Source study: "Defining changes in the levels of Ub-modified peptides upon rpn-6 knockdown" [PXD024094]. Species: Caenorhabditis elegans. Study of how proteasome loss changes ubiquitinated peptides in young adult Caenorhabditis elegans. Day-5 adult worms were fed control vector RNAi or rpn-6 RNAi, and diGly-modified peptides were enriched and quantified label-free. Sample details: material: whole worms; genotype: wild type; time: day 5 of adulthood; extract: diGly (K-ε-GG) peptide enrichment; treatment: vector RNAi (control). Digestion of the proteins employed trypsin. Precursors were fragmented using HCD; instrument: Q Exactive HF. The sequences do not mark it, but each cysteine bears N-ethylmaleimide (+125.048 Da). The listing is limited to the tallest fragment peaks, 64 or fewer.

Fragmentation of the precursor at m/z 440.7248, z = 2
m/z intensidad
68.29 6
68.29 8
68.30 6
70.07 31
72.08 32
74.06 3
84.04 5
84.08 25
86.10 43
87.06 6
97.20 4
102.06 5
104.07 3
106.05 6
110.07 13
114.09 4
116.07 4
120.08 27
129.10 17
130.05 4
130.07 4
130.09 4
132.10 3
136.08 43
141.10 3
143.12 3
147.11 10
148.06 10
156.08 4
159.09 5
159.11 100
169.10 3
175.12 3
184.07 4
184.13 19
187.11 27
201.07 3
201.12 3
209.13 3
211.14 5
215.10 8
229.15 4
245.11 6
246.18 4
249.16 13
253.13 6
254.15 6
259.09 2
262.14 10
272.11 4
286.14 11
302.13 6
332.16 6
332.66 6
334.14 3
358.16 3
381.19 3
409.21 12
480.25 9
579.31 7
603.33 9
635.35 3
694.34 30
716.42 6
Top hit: SVDVAFDK
Est. probability: 0.99
Close rivals: none
Chemical formula: C39H61N9O14
Share of listed intensity explained: 51%
Bond coverage: 6 of 7
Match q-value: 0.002
Source protein: Large ribosomal subunit protein eL27 (rpl-27, P91914)
Position in protein: 86-93
Species: Caenorhabditis elegans
Measured neutral mass: 879.435 Da
Specificity: one end was not made by the enzyme
Annotated peaks:
147.11 y1+
262.14 y2+
409.21 y3+
480.25 y4+
579.31 y5+
694.34 y6+
187.11 b2+
302.13 b3+
129.10 y1-H2O+
130.09 y1-NH3+
245.11 y2-NH3+
169.10 b2-H2O+
159.11 a2+
215.10 int. VD
286.14 int. DVA
334.14 int. AFD
72.08 imm(V)
84.08 imm(K-NH3)
120.08 imm(F)